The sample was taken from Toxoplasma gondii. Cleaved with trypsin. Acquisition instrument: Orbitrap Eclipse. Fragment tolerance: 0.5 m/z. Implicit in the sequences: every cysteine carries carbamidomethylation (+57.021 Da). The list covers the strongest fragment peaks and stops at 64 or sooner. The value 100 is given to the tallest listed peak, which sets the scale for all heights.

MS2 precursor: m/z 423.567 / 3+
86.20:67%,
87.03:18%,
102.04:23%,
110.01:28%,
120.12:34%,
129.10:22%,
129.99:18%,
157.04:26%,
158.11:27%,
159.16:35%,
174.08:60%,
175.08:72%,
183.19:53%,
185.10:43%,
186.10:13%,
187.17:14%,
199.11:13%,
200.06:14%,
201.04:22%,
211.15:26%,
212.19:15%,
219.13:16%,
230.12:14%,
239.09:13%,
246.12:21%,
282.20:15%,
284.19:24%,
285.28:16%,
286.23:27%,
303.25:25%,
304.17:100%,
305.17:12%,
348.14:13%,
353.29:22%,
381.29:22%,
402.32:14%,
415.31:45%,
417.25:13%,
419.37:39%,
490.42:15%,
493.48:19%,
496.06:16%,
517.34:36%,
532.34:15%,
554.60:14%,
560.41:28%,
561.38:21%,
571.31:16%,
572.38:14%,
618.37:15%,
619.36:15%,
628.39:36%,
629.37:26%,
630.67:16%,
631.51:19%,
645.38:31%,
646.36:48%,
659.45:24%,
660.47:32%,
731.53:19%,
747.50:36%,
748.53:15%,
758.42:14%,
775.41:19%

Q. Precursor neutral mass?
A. That works out to 1267.679 Da: (m/z − 1.00728) × 3.

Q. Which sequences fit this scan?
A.
1. IAVPIENIDER | 99%

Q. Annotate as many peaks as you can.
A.
ion	m/z
imm. L/I	86.20
a2 or y1-H2O	157.04
y1-NH3	158.11
y1	175.08
b2	185.10
b3	284.19
y2	304.17
a4	353.29
b4	381.29
y3	419.37
y8 2+	493.48
y4	532.34
y5	646.36
y6	775.41

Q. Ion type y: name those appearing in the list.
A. y1, y2, y3, y4, y5, y6 and y8.